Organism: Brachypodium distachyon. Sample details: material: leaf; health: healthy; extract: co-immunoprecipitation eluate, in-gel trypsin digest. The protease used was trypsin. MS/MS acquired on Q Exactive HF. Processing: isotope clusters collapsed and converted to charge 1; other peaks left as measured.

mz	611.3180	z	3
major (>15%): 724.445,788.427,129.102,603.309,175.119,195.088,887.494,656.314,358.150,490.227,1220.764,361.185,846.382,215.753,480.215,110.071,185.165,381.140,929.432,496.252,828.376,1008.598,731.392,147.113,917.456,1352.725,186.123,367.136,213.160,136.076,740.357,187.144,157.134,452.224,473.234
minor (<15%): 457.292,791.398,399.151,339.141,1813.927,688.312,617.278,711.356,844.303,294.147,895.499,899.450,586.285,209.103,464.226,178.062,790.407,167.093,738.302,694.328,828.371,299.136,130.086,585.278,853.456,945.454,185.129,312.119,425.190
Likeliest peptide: GGDHIHAGTVVGKLEGER
Estimated probability: 99%
Next best: none in contention
Monoisotopic mass: 1830.9337 Da
Intensity explained: 39%
Bonds covered: 11 of 17
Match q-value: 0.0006
What each peak is:
788.427: y7
603.309: y5
175.119: y1
887.494: y8
490.227: y4
361.185: y3
846.382: b9
480.215: b5
110.071: imm. H
828.376: b9-H2O
917.456: a10
1352.725: y13
367.136: b4
452.224: a5
473.234: b10^2+
339.141: a4
688.312: b7
617.278: b6
586.285: y5-NH3
464.226: b10-H2O^2+
945.454: b10